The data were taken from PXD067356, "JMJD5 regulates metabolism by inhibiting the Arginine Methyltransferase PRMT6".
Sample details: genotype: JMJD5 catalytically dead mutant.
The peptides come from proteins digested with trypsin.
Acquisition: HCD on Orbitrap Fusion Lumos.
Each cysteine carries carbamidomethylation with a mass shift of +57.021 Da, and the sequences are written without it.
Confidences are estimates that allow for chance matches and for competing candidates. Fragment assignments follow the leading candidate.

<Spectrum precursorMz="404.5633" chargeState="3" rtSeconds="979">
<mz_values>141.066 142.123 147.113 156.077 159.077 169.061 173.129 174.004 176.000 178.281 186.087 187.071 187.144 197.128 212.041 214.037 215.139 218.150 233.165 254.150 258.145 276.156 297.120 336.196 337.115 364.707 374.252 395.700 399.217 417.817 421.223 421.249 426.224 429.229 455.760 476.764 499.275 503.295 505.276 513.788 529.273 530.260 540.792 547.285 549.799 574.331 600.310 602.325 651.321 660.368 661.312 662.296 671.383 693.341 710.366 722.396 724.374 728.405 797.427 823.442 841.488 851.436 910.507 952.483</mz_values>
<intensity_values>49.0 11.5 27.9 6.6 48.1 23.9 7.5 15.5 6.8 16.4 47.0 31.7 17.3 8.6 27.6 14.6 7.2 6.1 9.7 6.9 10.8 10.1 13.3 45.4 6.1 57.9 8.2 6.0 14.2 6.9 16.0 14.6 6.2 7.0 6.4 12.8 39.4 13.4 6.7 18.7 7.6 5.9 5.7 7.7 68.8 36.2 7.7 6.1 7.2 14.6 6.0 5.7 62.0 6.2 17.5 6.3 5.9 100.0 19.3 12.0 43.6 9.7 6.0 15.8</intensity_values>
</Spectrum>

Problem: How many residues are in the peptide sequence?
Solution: It contains 10 residues.

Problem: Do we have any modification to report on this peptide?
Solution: The answer is no.

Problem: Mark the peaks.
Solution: y1 = 147.11, a2 = 187.14, b2-H2O = 197.13, b2 = 215.14, y2-H2O = 258.15, y2 = 276.16, y6++ = 399.22, y7++ = 455.76, y8++ = 499.28, y9-H2O++ = 540.79, y9++ = 549.80, y5 = 660.37, y6 = 797.43, y7 = 910.51

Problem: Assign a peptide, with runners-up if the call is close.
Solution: ITSLHREVEK 0.99
Another precursor seems to contribute: GEGQLGPAERAK, charge 3, m/z 404.88; its peaks: b2 = 187.07, y2 = 218.15, y3 = 374.25, y4 = 503.30, y5 = 574.33, y6 = 671.38, y7 = 728.41, y8 = 841.49